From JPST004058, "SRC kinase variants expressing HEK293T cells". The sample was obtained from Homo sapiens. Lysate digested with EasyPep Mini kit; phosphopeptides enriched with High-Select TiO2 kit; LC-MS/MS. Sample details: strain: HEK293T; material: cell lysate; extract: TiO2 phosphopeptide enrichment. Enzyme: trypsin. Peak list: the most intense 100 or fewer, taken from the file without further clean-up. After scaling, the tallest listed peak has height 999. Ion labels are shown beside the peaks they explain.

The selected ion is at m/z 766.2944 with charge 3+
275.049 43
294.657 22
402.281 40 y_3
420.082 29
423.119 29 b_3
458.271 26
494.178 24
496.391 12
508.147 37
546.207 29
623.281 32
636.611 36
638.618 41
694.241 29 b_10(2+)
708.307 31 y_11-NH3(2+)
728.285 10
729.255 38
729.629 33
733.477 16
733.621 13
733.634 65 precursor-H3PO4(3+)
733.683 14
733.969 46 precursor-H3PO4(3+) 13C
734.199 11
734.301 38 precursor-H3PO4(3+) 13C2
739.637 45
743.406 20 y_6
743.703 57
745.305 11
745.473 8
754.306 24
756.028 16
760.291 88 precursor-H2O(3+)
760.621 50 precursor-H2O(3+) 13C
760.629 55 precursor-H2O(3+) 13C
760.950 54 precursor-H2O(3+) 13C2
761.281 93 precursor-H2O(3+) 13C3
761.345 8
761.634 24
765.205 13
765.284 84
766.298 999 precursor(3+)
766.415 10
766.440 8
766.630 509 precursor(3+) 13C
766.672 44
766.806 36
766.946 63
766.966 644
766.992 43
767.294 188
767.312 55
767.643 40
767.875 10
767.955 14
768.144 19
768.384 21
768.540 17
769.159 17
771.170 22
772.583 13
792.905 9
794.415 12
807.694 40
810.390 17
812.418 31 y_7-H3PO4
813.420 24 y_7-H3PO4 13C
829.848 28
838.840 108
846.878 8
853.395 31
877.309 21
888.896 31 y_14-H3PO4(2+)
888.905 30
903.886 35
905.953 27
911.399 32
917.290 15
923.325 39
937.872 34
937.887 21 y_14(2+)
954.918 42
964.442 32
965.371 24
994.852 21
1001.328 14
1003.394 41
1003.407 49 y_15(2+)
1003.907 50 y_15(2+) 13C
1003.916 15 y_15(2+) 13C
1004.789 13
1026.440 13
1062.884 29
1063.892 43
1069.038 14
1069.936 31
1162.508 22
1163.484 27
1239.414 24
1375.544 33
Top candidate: C[Carbamidomethyl]MMAQY[Phospho]NRHDS[Phospho]PEDVKR (probable)
Chemical formula: C86H139N29O35P2S3 | Calculated monoisotopic mass: 2295.8626 Da | Precursor error: -0.5 ppm | Intensity explained: 45% | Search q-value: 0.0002 | Source protein: Stress-induced-phosphoprotein 1 (STIP1, P31948) | Residues: 471-487 | Species: Homo sapiens | Observed mass: 2295.861 Da | Residues the ladder does not order: C1-M2, A4-D10, P12-D14, V15-R17